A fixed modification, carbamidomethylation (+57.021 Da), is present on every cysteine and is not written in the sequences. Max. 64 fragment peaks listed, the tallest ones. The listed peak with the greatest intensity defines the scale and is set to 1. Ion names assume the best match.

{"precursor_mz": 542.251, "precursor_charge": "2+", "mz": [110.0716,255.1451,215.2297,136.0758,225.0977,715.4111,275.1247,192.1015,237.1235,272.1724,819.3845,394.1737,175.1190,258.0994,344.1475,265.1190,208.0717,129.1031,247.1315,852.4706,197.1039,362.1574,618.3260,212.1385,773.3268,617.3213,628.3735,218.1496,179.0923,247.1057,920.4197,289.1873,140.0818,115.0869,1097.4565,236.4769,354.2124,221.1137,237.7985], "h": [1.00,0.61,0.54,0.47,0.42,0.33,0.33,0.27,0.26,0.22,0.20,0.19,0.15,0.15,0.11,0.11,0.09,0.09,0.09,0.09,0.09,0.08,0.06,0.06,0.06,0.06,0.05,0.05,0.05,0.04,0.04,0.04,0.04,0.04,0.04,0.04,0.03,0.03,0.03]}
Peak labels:
ion	m/z
y2 +AK	218.1496
y3 +A	289.1873
y7	617.3213
y9 +SD	819.3845
y10 +T	920.4197
b2 +YT	265.1190
y1-H2O	129.1031
b2-H2O	247.1057
a2	237.1235
Y immonium	136.0758
Proposed sequence: YTSDGEAAAAK
Conf.: 0.99
Other contenders: none close
Modifications: none; Monoisotopic mass: 1082.4880 Da; Protein: Fructose-bisphosphate aldolase (LOC100836194, I1IN47); Protein's organism: Brachypodium distachyon; Order not fixed by the main ion series: S3-D4, G5-A8, A10-K11

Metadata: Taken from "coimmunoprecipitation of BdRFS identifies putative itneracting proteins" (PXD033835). Sampled organism(s): Brachypodium distachyon. For digestion, trypsin was used. Instrument: Q Exactive HF. The software merged each recognised isotope cluster into one peak at charge 1.